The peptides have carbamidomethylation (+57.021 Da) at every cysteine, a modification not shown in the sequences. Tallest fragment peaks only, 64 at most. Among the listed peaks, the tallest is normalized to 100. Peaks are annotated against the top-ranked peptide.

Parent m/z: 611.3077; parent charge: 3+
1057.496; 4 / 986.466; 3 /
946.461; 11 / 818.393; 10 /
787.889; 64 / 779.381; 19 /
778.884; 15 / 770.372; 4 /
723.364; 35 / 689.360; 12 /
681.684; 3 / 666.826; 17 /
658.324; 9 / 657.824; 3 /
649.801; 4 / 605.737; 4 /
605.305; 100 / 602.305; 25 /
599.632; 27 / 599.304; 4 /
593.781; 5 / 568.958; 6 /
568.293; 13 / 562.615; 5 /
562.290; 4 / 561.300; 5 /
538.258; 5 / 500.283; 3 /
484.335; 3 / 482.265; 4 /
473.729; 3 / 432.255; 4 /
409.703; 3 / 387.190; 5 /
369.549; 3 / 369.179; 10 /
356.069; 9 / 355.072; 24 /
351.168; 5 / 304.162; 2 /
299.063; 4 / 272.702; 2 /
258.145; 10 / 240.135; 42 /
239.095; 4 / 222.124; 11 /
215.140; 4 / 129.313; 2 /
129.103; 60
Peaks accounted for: 432.255: y3 | 561.300: y4 | 689.360: y5 | 818.393: y6 | 409.703: y6(2+) | 946.461: y7 | 473.729: y7(2+) | 538.258: y8(2+) | 602.305: y9(2+) | 666.826: y10(2+) | 723.364: y11(2+) | 787.889: y12(2+) | 568.293: y13(3+) | 258.145: b2 | 387.190: b3 | 778.884: b12(2+) | 129.103: y1-H2O | 1057.496: y8-H2O | 593.781: y9-NH3(2+) | 657.824: y10-H2O(2+) | 779.381: y12-NH3(2+) | 240.135: b2-H2O | 369.179: b3-H2O | 482.265: b4-H2O | 770.372: b12-NH3(2+) | 605.305: precursor-H2O(3+)
ID: EKELEKEQEQEREK 0.99
Modifications: none
Formula: C75H126N22O31
Theoretical neutral mass: 1830.8959 Da
Bond coverage: 12 of 13
Protein: Protein PRRC2C (PRRC2C, Q9Y520)
Measured neutral mass: 1830.901 Da
Residues whose order the peaks leave open: E13-K14

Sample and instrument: Biological source: Homo sapiens. Recorded for this sample: treatment: SP1 motif DNA; method: label-free; reduction/alkylation: DTT and iodoacetamide. Digested with trypsin. Fragmentation was done with HCD.